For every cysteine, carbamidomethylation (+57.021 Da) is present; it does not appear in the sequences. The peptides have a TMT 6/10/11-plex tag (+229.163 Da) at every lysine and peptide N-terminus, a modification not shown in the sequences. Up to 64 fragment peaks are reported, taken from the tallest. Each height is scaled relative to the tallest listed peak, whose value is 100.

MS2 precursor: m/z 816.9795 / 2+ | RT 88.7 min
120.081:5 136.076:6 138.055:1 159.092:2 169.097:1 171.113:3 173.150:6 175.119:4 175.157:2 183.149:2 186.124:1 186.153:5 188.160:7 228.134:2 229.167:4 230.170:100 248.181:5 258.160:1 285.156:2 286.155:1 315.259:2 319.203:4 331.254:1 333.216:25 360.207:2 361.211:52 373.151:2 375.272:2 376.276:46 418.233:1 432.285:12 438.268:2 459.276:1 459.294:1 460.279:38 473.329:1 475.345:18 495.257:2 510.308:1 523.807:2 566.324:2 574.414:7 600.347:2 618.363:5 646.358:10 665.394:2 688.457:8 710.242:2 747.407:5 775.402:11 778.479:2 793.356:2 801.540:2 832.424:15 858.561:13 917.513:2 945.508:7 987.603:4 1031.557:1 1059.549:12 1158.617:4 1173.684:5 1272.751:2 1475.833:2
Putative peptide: MPLTCLNVVK
Match probability: 50%
Next best: MPLTCLVNVK (25%); something else (25%)
Ions assigned, taking the likeliest candidate: 376.276 y_1 +K | 475.345 y_2 +V | 574.414 y_3 +V | 688.457 y_4 +N | 801.540 y_5 +L | 1272.751 y_9 | 361.211 b_1 +M | 832.424 b_5 | 945.508 b_6 +L | 1059.549 b_7 +N | 1158.617 b_8 +V | 333.216 a_1 | 917.513 a_6 | 1031.557 a_7 | 230.170 whole tag
Probably mixed in: HAAGVLAQENLVGLLEPINTR [z=3] - 175.119 y_1 | 438.268 b_2 | 566.324 b_4 | 600.347 y_5 | 665.394 b_5 | 778.479 b_6

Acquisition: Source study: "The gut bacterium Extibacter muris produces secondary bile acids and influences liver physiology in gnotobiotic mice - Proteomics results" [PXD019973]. Source species: Mus musculus. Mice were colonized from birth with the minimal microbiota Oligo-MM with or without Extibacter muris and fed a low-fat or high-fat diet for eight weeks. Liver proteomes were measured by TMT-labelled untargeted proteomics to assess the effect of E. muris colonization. Experimental condition: material: liver. Proteins were cut into peptides with trypsin. MS used: Q Exactive HF.